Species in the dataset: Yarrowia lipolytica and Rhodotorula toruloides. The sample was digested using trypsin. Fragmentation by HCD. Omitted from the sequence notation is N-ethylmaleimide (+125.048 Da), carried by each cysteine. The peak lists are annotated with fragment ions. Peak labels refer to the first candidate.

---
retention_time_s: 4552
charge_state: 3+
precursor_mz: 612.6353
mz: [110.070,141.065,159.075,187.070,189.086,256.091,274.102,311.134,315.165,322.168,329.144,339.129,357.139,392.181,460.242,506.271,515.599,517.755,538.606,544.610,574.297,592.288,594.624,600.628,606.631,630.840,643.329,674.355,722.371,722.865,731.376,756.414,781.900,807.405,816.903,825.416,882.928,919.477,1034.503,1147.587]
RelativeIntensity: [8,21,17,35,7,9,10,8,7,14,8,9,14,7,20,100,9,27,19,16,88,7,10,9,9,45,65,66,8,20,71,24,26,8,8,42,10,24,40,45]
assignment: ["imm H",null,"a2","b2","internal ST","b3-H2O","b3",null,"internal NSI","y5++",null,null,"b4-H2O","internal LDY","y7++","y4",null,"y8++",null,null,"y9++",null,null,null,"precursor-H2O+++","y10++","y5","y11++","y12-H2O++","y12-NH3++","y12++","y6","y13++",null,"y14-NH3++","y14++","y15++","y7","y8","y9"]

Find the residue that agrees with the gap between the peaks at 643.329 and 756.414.
gap=113.085; residue=leucine or isoleucine (L/I); residue mass=113.084

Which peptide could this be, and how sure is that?
ADSTNSILDYIHPSFR
Match probability: 99%
Could also be: none